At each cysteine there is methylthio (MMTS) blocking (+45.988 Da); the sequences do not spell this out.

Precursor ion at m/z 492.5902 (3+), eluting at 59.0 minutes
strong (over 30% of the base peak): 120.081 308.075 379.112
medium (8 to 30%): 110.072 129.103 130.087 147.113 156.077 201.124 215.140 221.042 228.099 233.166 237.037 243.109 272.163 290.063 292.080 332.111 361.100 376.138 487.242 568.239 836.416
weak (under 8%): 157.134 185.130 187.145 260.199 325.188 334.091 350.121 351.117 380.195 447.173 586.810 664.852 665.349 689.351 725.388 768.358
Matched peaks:
y1 147.113
y6 689.351
y7 836.416
y8^2 487.242
y11^2 664.852
y1-H2O 129.103
y1-NH3 130.087
y2-NH3 201.124
a2 233.166
int. ELH 380.195
Imm-H 110.072
Imm-F 120.081
y11^2+i 665.349
Candidate peptides:
- FLELHFDIDQAK	90%
Molecular formula: C69H102N16O20; Monoisotopic mass: 1474.7456 Da; Error: +2.1 ppm; Share of listed intensity explained: 42%; Cleavages seen: 5 of 11; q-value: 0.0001; Protein match: Intermembrane lipid transfer protein VPS13 (VPS13, Q07878); Species: Saccharomyces cerevisiae; Order taken from the database: L2-L4, D7-A11

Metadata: Organism of origin: Saccharomyces cerevisiae. Percoll-gradient purified mitochondria from YPGlyA-grown cells, guanidine lysis, acetone precipitation, tryptic digestion; Evosep One with Orbitrap Exploris 480, DDA positive mode; searches include phosphoadenosine (HKSTY) and phosphorylation variable modifications. Conditions of this sample: material: mitochondria; method: Orbitrap Exploris 480, DDA positive mode. The digesting enzyme was trypsin.